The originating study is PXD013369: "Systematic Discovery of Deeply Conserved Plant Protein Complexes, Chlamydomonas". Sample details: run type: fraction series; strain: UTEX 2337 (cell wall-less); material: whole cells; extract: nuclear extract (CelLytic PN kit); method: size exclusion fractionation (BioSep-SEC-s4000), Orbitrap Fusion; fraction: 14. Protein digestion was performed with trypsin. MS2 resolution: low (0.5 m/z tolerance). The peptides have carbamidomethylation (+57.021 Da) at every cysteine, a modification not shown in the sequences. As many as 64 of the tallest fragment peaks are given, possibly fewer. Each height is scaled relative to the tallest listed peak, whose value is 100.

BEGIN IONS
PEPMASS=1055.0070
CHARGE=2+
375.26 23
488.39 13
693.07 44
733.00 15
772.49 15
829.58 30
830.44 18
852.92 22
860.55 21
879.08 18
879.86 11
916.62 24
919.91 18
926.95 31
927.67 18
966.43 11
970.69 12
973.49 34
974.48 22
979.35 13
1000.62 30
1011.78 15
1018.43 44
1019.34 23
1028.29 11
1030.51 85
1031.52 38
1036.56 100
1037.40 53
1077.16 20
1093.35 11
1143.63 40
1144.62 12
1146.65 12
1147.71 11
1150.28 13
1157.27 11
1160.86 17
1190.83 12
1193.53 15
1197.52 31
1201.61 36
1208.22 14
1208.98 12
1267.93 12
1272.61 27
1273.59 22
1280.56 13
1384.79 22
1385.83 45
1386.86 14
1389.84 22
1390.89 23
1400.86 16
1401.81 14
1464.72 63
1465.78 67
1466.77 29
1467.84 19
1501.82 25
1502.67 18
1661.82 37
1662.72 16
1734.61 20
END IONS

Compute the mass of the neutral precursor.
2107.999 Da. Working: subtract the proton mass 1.00728 from the m/z, then multiply by 2.

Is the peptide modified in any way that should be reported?
Nope.

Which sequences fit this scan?
CSSICTQELGGSGGNLLSIR
Assignment confidence: 99%
Runners-up: nothing close

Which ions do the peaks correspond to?
y3 375.26
y4 488.39
y7 772.49
y8 829.58
y8 M+1 830.44
y17-H2O^2+ 879.08
y9 916.62
b8 966.43
y10 973.49
y10 M+1 974.48
y11 1030.51
y11 M+1 1031.52
y12 1143.63
y12 M+1 1144.62
b11 1193.53
y13 1272.61
y13 M+1 1273.59
b12 1280.56
y14 1400.86
y14 M+1 1401.81
y15 1501.82
y15 M+1 1502.67
y16 1661.82
y16 M+1 1662.72